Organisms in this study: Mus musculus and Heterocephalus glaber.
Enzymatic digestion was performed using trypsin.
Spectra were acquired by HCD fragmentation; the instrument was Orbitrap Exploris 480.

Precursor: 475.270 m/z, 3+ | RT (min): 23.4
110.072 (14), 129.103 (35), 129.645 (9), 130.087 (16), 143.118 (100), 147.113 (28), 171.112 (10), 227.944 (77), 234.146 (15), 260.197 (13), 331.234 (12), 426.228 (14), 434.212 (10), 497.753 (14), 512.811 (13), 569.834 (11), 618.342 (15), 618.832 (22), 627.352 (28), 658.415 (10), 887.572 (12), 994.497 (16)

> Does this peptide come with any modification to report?
No, there is none to report.

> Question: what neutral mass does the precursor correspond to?
The expression (m/z − 1.00728) × 3 evaluates to 1422.788 Da.

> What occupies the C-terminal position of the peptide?
Lysine, i.e. K.

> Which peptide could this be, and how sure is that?
GIDNHTKEVVAIK
Confidence: high, 99%
Lower-ranked matches: none

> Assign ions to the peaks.
y1 = 147.113, y2 = 260.197, y3 = 331.234, y6 = 658.415, y9^2 = 512.811, y10^2 = 569.834, y11^2 = 627.352, b2 = 171.112, b9 = 994.497, b9^2 = 497.753, y1-18 = 129.103, y1-17 = 130.087, y11-18^2 = 618.342, y11-17^2 = 618.832, a2 = 143.118, imm(H) = 110.072

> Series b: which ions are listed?
b2 and b9.

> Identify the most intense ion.
The signal at m/z 143.118 is annotated a2: the first 2 residues (GI), charge 1+, minus CO.